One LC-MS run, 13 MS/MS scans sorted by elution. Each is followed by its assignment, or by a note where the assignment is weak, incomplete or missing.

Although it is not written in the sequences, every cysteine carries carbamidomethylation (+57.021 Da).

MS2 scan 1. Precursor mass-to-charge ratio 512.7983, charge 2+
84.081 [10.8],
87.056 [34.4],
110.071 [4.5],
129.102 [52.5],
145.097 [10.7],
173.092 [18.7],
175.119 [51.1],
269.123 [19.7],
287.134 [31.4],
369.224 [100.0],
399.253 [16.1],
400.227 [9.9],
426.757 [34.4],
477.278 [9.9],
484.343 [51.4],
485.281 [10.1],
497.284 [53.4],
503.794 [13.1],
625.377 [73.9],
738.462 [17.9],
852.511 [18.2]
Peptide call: [Acetyl]-MIIPQKPR (confidence 35%)
Precursor neutral mass: 1023.582 Da
Peaks accounted for:
84.081 [10.8] [K-NH3 immonium],
87.056 [34.4] [?],
110.071 [4.5] [?],
129.102 [52.5] [?],
145.097 [10.7] [?],
173.092 [18.7] [?],
175.119 [51.1] [y(1)],
269.123 [19.7] [?],
287.134 [31.4] [?],
369.224 [100.0] [?],
399.253 [16.1] [?],
400.227 [9.9] [b(3)],
426.757 [34.4] [?],
477.278 [9.9] [?],
484.343 [51.4] [?],
485.281 [10.1] [?],
497.284 [53.4] [b(4)],
503.794 [13.1] [parent-H2O++],
625.377 [73.9] [y(5)],
738.462 [17.9] [y(6)],
852.511 [18.2] [?]

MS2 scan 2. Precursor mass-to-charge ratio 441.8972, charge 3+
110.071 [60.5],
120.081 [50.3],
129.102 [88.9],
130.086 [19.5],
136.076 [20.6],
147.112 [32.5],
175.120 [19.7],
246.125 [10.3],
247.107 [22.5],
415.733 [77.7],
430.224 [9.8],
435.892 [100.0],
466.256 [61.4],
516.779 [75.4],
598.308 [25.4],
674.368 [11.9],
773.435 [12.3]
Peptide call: QYTTGANSVARR (confidence 99%)
PTMs: none; Precursor neutral mass: 1322.670 Da
Peaks accounted for:
110.071 [60.5] [?],
120.081 [50.3] [?],
129.102 [88.9] [?],
130.086 [19.5] [?],
136.076 [20.6] [Y immonium],
147.112 [32.5] [?],
175.120 [19.7] [y(1)],
246.125 [10.3] [?],
247.107 [22.5] [?],
415.733 [77.7] [y(8)++],
430.224 [9.8] [?],
435.892 [100.0] [parent-H2O+++],
466.256 [61.4] [y(9)++],
516.779 [75.4] [y(10)++],
598.308 [25.4] [y(11)++],
674.368 [11.9] [?],
773.435 [12.3] [y(7)]

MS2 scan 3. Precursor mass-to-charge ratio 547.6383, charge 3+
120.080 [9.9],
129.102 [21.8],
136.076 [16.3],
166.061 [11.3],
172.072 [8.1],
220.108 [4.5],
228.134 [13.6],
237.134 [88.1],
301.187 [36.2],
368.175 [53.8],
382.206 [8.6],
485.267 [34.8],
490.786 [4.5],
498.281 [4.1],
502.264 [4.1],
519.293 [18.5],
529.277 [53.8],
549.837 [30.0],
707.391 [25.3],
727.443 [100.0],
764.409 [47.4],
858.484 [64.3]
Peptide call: INAEDPKKFIPSPGK (confidence 90%)
PTMs: none; Precursor neutral mass: 1639.893 Da
Peaks accounted for:
120.080 [9.9] [F immonium],
129.102 [21.8] [y(1)-H2O],
136.076 [16.3] [?],
166.061 [11.3] [?],
172.072 [8.1] [?],
220.108 [4.5] [?],
228.134 [13.6] [b(2)],
237.134 [88.1] [?],
301.187 [36.2] [y(3)],
368.175 [53.8] [?],
382.206 [8.6] [?],
485.267 [34.8] [y(5)],
490.786 [4.5] [?],
498.281 [4.1] [?],
502.264 [4.1] [?],
519.293 [18.5] [?],
529.277 [53.8] [?],
549.837 [30.0] [y(10)++],
707.391 [25.3] [y(13)++],
727.443 [100.0] [?],
764.409 [47.4] [y(14)++],
858.484 [64.3] [?]

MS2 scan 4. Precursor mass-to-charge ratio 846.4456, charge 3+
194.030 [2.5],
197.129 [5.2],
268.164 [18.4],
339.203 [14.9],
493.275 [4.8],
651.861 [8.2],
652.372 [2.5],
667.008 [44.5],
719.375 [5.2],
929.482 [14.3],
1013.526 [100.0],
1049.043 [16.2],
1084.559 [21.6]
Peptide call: unknown
Precursor neutral mass: 2536.315 Da

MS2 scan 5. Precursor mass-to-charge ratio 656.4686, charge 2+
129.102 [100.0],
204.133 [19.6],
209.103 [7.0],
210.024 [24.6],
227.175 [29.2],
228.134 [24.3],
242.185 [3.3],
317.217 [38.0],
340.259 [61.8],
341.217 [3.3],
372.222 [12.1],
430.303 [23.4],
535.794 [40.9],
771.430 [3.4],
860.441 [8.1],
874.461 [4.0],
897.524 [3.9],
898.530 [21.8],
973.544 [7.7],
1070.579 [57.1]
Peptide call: no confident match
Precursor neutral mass: 1310.923 Da

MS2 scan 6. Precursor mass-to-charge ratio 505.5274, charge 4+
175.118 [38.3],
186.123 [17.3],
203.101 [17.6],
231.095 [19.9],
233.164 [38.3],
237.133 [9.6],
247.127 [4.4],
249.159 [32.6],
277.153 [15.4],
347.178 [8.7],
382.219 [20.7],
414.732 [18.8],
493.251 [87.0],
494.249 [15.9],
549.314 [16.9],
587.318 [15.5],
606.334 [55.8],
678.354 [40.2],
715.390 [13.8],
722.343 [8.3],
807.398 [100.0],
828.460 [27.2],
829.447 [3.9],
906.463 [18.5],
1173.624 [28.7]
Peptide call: LFTEVAGKPTFPEDALKR (confidence 90%)
PTMs: none; Precursor neutral mass: 2018.080 Da
Peaks accounted for:
175.118 [38.3] [y(1)],
186.123 [17.3] [?],
203.101 [17.6] [?],
231.095 [19.9] [?],
233.164 [38.3] [a(2)],
237.133 [9.6] [?],
247.127 [4.4] [?],
249.159 [32.6] [?],
277.153 [15.4] [?],
347.178 [8.7] [?],
382.219 [20.7] [?],
414.732 [18.8] [y(7)++],
493.251 [87.0] [?],
494.249 [15.9] [?],
549.314 [16.9] [?],
587.318 [15.5] [y(10)++],
606.334 [55.8] [?],
678.354 [40.2] [?],
715.390 [13.8] [y(13)++],
722.343 [8.3] [?],
807.398 [100.0] [?],
828.460 [27.2] [y(7)],
829.447 [3.9] [y(15)++],
906.463 [18.5] [?],
1173.624 [28.7] [y(10)]
Likely also present: HVQQLVEENFLR (3+), giving b(2) 237.133, b(4) 493.251, y(4) 549.314, b(5) 606.334, y(5) 678.354, y(6) 807.398, y(7) 906.463

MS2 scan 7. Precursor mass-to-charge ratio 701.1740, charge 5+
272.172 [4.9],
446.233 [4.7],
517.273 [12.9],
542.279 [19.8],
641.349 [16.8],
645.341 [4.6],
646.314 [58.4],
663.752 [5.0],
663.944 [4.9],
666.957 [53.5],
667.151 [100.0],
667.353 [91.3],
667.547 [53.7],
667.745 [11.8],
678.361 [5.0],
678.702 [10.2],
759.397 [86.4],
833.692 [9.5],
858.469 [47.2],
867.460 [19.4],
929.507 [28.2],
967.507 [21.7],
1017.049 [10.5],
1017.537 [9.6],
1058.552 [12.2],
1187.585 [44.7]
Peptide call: not identified
Precursor neutral mass: 3500.834 Da

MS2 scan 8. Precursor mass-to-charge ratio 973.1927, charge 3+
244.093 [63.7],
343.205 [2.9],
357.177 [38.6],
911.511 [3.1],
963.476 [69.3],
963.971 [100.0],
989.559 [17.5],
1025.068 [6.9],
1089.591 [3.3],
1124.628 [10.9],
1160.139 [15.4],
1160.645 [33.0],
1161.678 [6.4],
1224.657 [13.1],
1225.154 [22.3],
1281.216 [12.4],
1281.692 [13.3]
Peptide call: unassigned
Precursor neutral mass: 2916.556 Da

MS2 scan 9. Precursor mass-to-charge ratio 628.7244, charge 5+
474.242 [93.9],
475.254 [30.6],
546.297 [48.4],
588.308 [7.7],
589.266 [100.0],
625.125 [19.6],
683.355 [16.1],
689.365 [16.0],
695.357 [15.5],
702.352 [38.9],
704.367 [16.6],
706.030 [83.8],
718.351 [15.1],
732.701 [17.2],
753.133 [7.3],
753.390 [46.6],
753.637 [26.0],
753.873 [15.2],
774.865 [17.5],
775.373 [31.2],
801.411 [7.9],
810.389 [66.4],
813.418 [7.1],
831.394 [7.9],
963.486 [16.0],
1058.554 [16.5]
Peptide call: no peptide assigned
Precursor neutral mass: 3138.586 Da

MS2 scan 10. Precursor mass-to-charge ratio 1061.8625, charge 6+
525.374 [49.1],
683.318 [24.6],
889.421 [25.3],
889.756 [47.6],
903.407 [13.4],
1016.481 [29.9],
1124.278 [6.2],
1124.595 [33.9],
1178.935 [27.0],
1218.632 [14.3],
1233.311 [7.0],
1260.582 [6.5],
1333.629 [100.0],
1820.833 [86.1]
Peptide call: unassigned
Precursor neutral mass: 6365.131 Da

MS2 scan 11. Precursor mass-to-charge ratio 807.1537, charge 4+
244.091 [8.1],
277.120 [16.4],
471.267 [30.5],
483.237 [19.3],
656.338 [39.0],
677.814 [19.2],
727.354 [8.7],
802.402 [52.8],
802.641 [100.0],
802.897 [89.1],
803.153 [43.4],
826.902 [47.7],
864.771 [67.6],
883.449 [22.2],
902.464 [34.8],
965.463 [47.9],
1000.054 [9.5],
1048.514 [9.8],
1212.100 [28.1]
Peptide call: none found
Precursor neutral mass: 3224.586 Da

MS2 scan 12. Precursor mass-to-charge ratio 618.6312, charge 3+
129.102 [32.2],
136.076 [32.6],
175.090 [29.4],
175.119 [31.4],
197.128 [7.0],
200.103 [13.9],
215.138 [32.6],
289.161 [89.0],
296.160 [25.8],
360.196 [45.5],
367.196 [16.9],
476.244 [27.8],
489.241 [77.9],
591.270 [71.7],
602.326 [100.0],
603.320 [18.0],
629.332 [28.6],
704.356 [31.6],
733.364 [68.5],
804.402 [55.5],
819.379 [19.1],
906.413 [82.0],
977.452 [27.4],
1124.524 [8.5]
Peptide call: FPYWEGPVRMSGSAGGR (confidence 30%) or RPGGNGGQQGQSQNQGQR (confidence 15%)
Different peptides fit this precursor.
Precursor neutral mass: 1852.872 Da
Peaks accounted for (first sequence):
129.102 [32.2] [?],
136.076 [32.6] [Y immonium],
175.090 [29.4] [?],
175.119 [31.4] [y(1)],
197.128 [7.0] [?],
200.103 [13.9] [?],
215.138 [32.6] [?],
289.161 [89.0] [y(3)],
296.160 [25.8] [?],
360.196 [45.5] [y(4)],
367.196 [16.9] [?],
476.244 [27.8] [?],
489.241 [77.9] [y(10)++],
591.270 [71.7] [?],
602.326 [100.0] [?],
603.320 [18.0] [?],
629.332 [28.6] [?],
704.356 [31.6] [?],
733.364 [68.5] [?],
804.402 [55.5] [?],
819.379 [19.1] [?],
906.413 [82.0] [?],
977.452 [27.4] [?],
1124.524 [8.5] [?]

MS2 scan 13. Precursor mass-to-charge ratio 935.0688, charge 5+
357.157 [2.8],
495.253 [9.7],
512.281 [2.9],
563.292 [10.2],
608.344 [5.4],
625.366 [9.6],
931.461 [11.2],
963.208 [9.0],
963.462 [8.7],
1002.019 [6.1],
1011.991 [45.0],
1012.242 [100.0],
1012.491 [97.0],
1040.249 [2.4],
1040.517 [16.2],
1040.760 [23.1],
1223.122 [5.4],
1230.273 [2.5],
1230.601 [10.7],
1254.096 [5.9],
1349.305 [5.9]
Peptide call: unknown
Precursor neutral mass: 4670.308 Da

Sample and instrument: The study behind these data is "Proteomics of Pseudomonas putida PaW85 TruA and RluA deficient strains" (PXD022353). The sample analysed here came from Pseudomonas putida KT2440. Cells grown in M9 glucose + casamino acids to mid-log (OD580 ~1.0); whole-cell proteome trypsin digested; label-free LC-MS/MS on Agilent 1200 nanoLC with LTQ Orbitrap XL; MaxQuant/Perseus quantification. Experimental condition: strain: PaW85 (KT2440 isogenic); material: whole cells; genotype: wild type; medium: M9 glucose + casamino acids; time: mid-log phase. Digestion: trypsin. The instrument in this experiment was LTQ Orbitrap XL.